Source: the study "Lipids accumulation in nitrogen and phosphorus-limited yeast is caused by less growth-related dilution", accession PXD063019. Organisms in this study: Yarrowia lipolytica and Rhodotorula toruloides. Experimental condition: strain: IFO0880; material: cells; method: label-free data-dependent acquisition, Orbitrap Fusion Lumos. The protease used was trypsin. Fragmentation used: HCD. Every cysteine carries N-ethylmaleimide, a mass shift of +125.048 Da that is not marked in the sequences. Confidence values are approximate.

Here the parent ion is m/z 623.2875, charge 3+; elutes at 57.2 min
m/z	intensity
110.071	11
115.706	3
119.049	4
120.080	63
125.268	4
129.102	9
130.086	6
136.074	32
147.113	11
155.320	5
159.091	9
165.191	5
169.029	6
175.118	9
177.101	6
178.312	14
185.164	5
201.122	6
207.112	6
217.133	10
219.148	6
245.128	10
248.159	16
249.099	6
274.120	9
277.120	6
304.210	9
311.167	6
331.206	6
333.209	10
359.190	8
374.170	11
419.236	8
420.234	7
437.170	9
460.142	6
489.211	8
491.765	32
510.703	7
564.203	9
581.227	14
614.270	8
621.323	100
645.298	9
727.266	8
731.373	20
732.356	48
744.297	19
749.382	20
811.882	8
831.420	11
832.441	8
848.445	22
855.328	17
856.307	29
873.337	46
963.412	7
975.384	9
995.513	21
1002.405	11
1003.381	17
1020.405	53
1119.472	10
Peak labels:
y5 621.323
imm. F 120.080
b8 1020.405
y6-NH3 732.356
b7 873.337
imm. Y 136.074
b7-NH3 856.307
y7 848.445
y8 995.513
y6-H2O 731.373
y6 749.382
b6 744.297
b8-NH3 1003.381
b7-H2O 855.328
y2 248.159
b5 581.227
y7-NH3 831.420
imm. H 110.071
internal PFE 374.170
y1 147.113
b8-H2O 1002.405
internal PF 245.128
internal PF-CO 217.133
b9 1119.472
y1-H2O 129.102
b7(2+) 437.170
b5-NH3 564.203
y3-H2O 359.190
b6-NH3 727.266
b8(2+) 510.703
y5(2+) 311.167
b2-NH3 249.099
y1-NH3 130.086
internal EF 277.120
Best match: QHGEEYEFVQPFETK, very high, 99%
Modifications: none | Molecular formula: C85H118N20O28 | Monoisotopic mass: 1866.8424 Da | Error: -0.9 ppm | Intensity explained: 75% | Order not shown by the fragments: Q1-E5, P11-E13